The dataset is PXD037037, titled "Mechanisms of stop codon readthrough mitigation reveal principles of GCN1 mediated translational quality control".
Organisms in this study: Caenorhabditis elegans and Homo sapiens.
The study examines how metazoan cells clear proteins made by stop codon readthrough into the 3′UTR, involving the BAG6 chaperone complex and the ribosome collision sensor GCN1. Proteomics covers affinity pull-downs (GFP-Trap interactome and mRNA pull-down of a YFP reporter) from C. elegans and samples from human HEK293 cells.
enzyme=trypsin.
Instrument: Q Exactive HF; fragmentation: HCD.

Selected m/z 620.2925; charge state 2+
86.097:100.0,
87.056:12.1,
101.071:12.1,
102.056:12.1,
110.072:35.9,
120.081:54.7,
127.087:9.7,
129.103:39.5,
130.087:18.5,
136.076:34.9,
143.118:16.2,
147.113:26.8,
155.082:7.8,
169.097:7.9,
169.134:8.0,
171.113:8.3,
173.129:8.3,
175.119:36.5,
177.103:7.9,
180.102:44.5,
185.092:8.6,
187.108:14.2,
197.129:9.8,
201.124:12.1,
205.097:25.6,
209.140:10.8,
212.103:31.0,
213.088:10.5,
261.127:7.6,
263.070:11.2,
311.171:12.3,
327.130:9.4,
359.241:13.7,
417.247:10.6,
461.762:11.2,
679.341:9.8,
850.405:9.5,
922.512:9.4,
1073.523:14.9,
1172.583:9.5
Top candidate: FGANGNFDIER
Certainty: firm
Precursor mass error: +2.0 ppm | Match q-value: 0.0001 | Protein match: E3 ubiquitin-protein ligase hecd-1 (hecd-1, V6CLA2) | Protein's organism: Caenorhabditis elegans | Residues the ladder does not order: F1-G2, A3-N4, G5-N6, F7-D8, I9-E10
Peak labels:
| m/z | ion |
|---|---|
| 86.097 | L/I immonium |
| 87.056 | N immonium |
| 102.056 | E immonium |
| 120.081 | F immonium |
| 175.119 | y1+ |
| 177.103 | a2+ |
| 205.097 | b2+ |
| 417.247 | y3+ |
| 679.341 | y5+ |
| 850.405 | y7+ |